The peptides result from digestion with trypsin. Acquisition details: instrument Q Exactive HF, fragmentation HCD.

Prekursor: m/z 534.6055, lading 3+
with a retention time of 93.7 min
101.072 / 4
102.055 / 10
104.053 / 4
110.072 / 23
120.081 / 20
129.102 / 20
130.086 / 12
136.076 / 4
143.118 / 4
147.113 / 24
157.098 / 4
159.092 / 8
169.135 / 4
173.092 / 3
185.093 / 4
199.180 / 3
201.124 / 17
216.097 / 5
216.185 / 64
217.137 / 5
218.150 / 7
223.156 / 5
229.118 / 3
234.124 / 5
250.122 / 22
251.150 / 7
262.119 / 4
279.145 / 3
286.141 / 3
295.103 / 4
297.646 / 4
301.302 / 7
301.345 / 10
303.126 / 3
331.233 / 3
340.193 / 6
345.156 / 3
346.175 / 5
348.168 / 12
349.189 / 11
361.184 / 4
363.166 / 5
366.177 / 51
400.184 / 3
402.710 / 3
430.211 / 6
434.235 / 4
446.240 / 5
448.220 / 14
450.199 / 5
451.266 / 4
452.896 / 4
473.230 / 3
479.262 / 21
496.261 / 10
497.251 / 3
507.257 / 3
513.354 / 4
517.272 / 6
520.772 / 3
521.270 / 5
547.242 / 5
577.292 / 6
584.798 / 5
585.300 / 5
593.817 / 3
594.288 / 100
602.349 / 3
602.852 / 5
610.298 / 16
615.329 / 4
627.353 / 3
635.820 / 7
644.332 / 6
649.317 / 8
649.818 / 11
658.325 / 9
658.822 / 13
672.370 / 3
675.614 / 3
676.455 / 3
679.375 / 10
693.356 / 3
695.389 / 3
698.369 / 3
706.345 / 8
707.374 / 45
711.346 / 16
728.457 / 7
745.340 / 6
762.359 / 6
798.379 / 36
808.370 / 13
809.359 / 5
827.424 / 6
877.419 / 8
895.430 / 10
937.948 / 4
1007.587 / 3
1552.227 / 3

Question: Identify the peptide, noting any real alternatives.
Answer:
- DIHLDLPSTNFVCK - 99%

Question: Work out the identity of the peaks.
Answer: {"b(5)": 594.288, "b(3)": 366.177, "b(6)": 707.374, "y(7)": 798.379, "y(1)": 147.113, "imm. H": 110.072, "y(2)": 250.122, "b(4)": 479.262, "y(1)-H2O": 129.102, "imm. F": 120.081, "a(2)": 201.124, "y(6)": 711.346, "y(5)": 610.298, "y(8)++": 448.220, "b(3)-H2O": 348.168, "y(1)-NH3": 130.086, "y(3)": 349.189, "y(4)": 496.261, "y(8)": 895.430, "a(6)": 679.375, "y(8)-H2O": 877.419, "internal-IH": 251.150, "internal-NF-CO": 234.124, "internal-TNF": 363.166, "internal-STNF": 450.199, "b(8)++": 446.240, "internal-IH-CO": 223.156, "internal-TN": 216.097, "internal-NF": 262.119, "b(5)++": 297.646, "internal-PS": 185.093, "internal-NFV": 361.184, "a(4)": 451.266, "internal-PS-CO": 157.098, "internal-PST": 286.141, "b(2)": 229.118, "b(7)++": 402.710, "internal-PSTN": 400.184, "internal-TNF-H2O": 345.156}

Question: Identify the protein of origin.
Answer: Protein SON (Son, Q9QX47), residues 1690 to 1703.

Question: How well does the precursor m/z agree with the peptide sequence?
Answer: Theory gives m/z 534.6046; the error is then +1.7 ppm.

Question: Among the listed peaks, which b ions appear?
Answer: b2, b3, b4, b5, b6, b7 and b8.